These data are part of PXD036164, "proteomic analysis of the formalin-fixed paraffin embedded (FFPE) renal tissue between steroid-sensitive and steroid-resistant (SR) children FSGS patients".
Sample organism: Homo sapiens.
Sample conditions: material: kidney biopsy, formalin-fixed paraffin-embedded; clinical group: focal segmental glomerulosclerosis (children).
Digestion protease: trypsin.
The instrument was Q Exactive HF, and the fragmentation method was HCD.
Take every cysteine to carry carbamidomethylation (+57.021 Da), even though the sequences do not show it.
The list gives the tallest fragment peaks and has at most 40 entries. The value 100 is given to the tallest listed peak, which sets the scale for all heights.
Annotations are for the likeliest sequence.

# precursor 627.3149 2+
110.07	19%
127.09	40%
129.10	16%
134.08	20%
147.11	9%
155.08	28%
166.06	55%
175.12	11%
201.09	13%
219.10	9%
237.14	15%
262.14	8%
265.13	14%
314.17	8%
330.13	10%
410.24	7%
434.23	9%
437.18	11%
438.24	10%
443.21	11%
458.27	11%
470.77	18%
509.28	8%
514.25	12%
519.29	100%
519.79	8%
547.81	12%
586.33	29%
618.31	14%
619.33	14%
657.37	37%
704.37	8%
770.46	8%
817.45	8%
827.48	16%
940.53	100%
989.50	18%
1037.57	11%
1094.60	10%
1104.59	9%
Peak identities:
| m/z | ion |
|---|---|
| 147.11 | y1 +K |
| 262.14 | y2 +D |
| 434.23 | y4 +TA |
| 817.45 | y8 |
| 989.50 | y10 +GD |
| 166.06 | b1 +(fo)-H |
| 265.13 | b2 +V |
| 437.18 | b4 +GD |
| 129.10 | y1-H2O |
| 237.14 | a2 |
| 618.31 | precursor-H2O++ |
| 110.07 | Imm-H |
Plausible peptides: {"(fo)-HVGDLGNVTADK": "probable"}
PTMs: formylation on the N-terminus
Calculated mass: 1252.6048 Da
Mass error: +8.3 ppm
Matched intensity: 25%
Cleavages seen: 6 of 11
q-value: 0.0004
Residues the ladder does not order: G3-D4, L5-V8, T9-A10